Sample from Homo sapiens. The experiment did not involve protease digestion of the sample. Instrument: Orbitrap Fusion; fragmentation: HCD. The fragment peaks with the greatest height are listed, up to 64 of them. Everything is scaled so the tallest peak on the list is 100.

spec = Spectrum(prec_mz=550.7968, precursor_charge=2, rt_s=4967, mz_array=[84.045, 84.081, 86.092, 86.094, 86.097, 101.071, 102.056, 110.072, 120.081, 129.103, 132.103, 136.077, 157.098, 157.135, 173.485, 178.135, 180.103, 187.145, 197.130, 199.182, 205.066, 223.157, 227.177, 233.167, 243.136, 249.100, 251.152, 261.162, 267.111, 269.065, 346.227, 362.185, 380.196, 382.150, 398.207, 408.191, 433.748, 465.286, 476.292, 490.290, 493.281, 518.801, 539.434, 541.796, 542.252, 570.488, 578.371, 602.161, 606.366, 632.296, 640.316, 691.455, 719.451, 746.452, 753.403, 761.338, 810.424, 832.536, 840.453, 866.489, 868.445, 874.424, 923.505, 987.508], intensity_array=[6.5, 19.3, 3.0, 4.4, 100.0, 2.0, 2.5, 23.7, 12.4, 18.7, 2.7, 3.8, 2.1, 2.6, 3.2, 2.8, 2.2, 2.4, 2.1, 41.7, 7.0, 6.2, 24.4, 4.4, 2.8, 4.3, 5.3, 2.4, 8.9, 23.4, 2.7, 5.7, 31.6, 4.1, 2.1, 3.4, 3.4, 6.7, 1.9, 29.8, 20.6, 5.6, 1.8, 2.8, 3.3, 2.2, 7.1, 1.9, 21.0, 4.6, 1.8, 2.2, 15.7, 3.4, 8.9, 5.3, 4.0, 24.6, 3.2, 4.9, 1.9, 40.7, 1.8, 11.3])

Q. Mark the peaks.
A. L/I immonium (86.097) | a(2) (199.182) | y(7) (874.424) | int LEH (380.196) | b(8)++ (490.290) | b(7) (832.536) | b(2) (227.177) | H immonium (110.072) | y(2) (269.065) | b(5) (606.366) | int LLEH (493.281) | b(6) (719.451) | y(8) (987.508) | int EH (267.111) | a(5) (578.371) | y(2)-CH4SO (205.066) | E-H2O immonium (84.045) | int HI-CO (223.157) | int LEH-H2O (362.185) | p-CH4SO++ (518.801) | y(6) (761.338) | int HI (251.152) | y(5) (632.296) | int EH-H2O (249.100) | y(3) (382.150) | y(7)-CH4SO (810.424) | p-H2O++ (541.796) | int LE (243.136) | E immonium (102.056) | a(6) (691.455) | y(8)-CH4SO (923.505)

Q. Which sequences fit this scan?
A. ILLEHIIM[Oxidation]C - very high

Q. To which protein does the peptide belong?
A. MAU2 chromatid cohesion factor homolog (MAU2, Q9Y6X3), residues 338 to 346.